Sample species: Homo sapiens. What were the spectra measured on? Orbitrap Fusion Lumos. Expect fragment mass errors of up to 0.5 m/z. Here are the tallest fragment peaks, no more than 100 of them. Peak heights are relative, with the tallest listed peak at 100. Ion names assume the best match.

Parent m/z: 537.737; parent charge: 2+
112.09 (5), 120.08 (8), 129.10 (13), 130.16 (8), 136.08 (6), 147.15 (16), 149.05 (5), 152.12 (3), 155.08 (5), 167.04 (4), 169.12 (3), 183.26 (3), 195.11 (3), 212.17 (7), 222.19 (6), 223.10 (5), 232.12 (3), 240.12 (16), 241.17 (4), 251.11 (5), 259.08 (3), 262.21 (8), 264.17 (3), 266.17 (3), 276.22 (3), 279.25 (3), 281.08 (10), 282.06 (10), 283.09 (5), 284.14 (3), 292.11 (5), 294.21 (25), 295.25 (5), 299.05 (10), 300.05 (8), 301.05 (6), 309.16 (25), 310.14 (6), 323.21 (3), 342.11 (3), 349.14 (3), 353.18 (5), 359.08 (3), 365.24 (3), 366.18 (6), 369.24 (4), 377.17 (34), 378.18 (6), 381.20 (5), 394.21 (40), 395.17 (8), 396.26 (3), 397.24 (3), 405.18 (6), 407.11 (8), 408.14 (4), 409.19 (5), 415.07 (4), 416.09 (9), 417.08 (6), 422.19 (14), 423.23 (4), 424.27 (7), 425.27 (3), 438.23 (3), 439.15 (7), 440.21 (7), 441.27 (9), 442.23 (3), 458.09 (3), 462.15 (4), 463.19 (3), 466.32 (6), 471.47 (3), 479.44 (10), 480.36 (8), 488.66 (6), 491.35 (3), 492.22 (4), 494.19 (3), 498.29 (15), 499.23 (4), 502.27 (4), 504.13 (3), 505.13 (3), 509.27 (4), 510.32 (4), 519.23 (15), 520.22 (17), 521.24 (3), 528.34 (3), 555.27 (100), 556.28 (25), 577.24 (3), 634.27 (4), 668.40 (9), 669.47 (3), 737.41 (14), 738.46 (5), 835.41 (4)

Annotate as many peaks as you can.
147.15	y1 +K
294.21	y2 +M[Oxidation]
422.19	y3 +Q
479.44	y4 +G
240.12	y4++
129.10	y1-H2O
394.21	b3-NH3
498.29	b5-H3PO4
555.27	b6-H3PO4
416.09	y7++ or b8-H3PO4++
395.17	b3-NH3 isotope
423.23	y3 isotope
499.23	b5-H3PO4 isotope
556.28	b6-H3PO4 isotope

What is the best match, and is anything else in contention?
KDS[Phospho]GKGQM[Oxidation]K
How sure: 95%
Close rivals: -

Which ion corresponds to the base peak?
The m/z 555.27 peak is b6-H3PO4, meaning the first 6 residues (KDSGKG), charge 1+ after loss of phosphoric acid.